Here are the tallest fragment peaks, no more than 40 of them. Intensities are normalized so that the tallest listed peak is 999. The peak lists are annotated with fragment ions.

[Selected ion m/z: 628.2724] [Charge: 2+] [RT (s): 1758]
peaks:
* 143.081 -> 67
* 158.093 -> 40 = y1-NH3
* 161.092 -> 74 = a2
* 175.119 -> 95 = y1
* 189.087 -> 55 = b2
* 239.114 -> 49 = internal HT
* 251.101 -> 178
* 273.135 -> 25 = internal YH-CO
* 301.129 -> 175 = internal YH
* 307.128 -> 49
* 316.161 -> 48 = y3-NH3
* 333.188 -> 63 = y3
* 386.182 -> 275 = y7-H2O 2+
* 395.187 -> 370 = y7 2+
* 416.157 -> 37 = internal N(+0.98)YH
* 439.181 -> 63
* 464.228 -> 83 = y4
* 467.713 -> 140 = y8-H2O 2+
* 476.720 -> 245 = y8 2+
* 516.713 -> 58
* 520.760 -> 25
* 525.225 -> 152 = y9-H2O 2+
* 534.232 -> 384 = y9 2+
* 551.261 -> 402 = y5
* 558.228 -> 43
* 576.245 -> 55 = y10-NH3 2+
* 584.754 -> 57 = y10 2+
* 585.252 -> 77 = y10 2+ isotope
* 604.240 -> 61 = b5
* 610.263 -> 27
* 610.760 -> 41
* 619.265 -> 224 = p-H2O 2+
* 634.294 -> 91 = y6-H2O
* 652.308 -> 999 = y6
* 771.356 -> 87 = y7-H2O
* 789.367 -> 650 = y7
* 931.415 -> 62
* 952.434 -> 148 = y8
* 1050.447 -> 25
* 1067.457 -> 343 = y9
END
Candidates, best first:
- STN(+0.98)YHTSMSAR, probability 99%
Modifications: deamidation on N3
Chemical formula: C50H78N16O20S
Monoisotopic mass: 1254.5299 Da
Matched intensity: 90%
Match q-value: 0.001
Measured neutral mass: 1254.530 Da
Stretches of unproven order: S9-A10

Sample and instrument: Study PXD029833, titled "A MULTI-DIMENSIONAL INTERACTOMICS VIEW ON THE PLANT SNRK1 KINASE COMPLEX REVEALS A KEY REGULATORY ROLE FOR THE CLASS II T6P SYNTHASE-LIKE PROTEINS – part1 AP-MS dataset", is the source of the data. Sample source (organism): Arabidopsis thaliana. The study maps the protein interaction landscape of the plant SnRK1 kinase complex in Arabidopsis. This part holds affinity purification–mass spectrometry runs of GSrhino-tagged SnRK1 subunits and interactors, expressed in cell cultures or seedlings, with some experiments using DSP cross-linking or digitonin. Proteolytic enzyme: trypsin.